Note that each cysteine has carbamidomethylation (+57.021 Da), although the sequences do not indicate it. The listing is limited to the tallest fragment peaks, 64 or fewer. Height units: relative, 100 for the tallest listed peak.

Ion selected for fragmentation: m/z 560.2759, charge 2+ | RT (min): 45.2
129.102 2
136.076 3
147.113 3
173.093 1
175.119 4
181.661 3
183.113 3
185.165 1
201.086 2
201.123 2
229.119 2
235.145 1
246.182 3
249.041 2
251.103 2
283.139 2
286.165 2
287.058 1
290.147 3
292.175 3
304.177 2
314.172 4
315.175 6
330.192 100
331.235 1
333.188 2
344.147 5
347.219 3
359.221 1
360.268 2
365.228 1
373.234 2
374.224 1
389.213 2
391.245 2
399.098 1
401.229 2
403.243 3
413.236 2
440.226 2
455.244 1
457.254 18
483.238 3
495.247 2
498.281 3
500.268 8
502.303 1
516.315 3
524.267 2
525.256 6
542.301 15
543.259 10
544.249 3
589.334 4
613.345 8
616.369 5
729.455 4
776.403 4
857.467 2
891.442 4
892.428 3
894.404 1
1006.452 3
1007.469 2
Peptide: LDDYGVPANR
ID confidence: near certain
Close rivals: none in contention
Mods: none | Calculated monoisotopic mass: 1118.5356 Da | Precursor error: +1.4 ppm | Explained intensity: 18% | Bond coverage: 6 of 9 | Organism: Mycobacterium tuberculosis | Observed mass: 1118.537 Da
Matched peaks: y1 (175.12); y4 (457.25); y6 (613.35); y7 (776.40); y8 (891.44); y9 (1006.45); b2 (229.12); b3 (344.15); y4-NH3 (440.23); a2 (201.12); imm Y (136.08)

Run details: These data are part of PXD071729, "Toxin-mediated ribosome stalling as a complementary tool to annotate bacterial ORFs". The biological source of the sample is Mycobacterium tuberculosis H37Rv. The peptides result from digestion with trypsin. For these measurements the instrument was Orbitrap Eclipse.